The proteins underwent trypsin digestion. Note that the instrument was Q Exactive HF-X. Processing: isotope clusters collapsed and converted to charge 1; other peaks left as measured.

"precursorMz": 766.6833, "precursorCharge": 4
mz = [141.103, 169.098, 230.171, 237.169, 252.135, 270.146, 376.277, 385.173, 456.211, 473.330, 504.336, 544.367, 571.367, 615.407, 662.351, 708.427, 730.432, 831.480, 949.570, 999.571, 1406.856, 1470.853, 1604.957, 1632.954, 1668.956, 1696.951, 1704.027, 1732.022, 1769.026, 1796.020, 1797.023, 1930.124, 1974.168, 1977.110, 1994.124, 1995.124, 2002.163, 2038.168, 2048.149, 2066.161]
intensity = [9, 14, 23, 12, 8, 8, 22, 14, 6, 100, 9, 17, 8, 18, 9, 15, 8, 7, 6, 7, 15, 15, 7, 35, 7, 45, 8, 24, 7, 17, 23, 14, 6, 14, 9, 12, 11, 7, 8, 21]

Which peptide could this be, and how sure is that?
[TMT6plex]-RM[Oxidation]EPPASK[TMT6plex]VPEVPTAPATDAAPK[TMT6plex]
Confidence: 99%

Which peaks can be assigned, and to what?
int PA-CO (141.103) | int PA (169.098) | intact tag (230.171) | y2 2+ (237.169) | int PTA-H2O (252.135) | int PTA (270.146) | y1 (376.277) | int PATD (385.173) | int PATDA (456.211) | y2 (473.330) | y3 (544.367) | y4 (615.407) | b3 (662.351) | y5 (730.432) | y6 (831.480) | y8 (999.571) | b9-CH4SO (1406.856) | b9 (1470.853) | b11-CH4SO (1632.954) | a11 (1668.956) | b11 (1696.951) | b12-CH4SO (1732.022) | b12 (1796.020) | b12 M+1 (1797.023) | b14-CH4SO (1930.124) | b14-NH3 (1977.110) | b14 (1994.124) | b14 M+1 (1995.124) | b15-NH3 (2048.149)